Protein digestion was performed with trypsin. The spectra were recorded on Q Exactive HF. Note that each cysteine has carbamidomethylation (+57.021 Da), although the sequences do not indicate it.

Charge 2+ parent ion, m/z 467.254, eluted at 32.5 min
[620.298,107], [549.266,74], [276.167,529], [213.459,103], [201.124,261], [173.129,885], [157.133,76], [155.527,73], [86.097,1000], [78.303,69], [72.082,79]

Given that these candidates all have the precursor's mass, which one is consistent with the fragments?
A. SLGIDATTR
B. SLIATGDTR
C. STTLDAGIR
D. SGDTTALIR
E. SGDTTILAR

Option B.

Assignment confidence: 99%
What each peak is: 86.097 = imm(L/I), 173.129 = a2, 201.124 = b2, 276.167 = y2, 549.266 = y5, 620.298 = y6